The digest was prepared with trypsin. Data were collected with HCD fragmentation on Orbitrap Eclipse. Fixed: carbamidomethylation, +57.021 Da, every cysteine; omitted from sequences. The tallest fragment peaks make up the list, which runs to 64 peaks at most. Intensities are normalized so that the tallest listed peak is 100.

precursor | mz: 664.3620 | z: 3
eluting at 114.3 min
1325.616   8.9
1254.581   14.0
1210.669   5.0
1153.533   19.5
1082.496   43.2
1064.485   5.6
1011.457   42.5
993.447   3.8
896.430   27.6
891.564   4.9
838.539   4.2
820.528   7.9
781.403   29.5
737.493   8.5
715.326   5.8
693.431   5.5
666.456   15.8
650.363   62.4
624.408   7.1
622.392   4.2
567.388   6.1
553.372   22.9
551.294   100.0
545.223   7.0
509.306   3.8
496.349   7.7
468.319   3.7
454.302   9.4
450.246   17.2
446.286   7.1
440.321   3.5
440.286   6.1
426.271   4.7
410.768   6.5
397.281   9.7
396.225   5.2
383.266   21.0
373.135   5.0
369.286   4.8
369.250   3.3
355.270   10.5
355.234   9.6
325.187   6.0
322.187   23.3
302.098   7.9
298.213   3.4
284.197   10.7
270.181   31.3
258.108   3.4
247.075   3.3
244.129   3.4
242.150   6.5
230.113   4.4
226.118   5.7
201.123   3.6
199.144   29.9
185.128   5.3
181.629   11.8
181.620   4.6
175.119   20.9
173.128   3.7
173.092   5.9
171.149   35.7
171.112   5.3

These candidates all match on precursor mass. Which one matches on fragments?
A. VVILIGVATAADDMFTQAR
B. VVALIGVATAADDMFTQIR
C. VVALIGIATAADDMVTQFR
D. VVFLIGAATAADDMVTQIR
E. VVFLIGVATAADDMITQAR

C, peptide VVALIGIATAADDMVTQFR. Per candidate, the matched b and y ions number 2 for A, 6 for B, 21 for C, 2 for D and 2 for E.

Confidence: very strong, 99%
Matched peaks:
mz,ion
551.294,y(4)
650.363,y(5)
1082.496,y(9)
1011.457,y(8)
171.149,a(2)
270.181,b(3)
199.144,b(2)
781.403,y(6)
896.430,y(7)
322.187,y(2)
553.372,b(6)
383.266,b(4)
175.119,y(1)
1153.533,y(10)
450.246,y(3)
666.456,b(7)
1254.581,y(11)
284.197,internal VAL
355.270,a(4)
397.281,internal VALI
355.234,internal ALIG
1325.616,y(12)
737.493,b(8)
820.528,b(9)-H2O
302.098,internal ADD
496.349,b(5)
242.150,internal GIA
173.092,internal AT
226.118,internal ATA-H2O
1064.485,y(9)-H2O
171.112,internal VA
185.128,internal AL
1210.669,b(13)
373.135,internal AADD
891.564,b(10)-H2O
230.113,internal TQ
838.539,b(9)
993.447,y(8)-H2O
173.128,internal VT-CO
201.123,internal VT
298.213,internal ALI
244.129,internal ATA
258.108,internal AAD
247.075,internal DM